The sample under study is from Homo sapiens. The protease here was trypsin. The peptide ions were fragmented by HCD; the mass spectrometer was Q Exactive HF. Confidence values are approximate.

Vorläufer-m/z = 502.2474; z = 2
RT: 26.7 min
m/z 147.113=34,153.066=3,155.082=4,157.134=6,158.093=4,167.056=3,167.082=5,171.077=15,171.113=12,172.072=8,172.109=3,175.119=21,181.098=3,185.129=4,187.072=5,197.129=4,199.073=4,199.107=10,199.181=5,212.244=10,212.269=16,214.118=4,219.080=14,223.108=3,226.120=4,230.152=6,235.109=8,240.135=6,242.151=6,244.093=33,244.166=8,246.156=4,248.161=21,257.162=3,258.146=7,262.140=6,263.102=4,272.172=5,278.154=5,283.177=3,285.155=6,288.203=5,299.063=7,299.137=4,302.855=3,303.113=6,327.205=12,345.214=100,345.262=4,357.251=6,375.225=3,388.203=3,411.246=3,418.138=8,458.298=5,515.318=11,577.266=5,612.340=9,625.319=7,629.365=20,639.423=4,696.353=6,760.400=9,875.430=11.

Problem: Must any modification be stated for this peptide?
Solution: Nope.

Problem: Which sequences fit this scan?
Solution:
#1 GADMNGLPTK (0.99)

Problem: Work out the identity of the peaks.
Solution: 147.113 y1, 171.113 internal-GL, 172.072 internal-NG, 181.098 internal-PT-H2O, 187.072 internal-AD, 199.107 internal-PT, 230.152 y2-H2O, 244.093 b3, 248.161 y2, 285.155 internal-NGL, 303.113 internal-MNG, 327.205 y3-H2O, 345.214 y3, 418.138 internal-DMNG, 458.298 y4, 515.318 y5, 612.340 y6-NH3, 629.365 y6, 760.400 y7, 875.430 y8

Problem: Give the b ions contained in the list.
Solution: b3.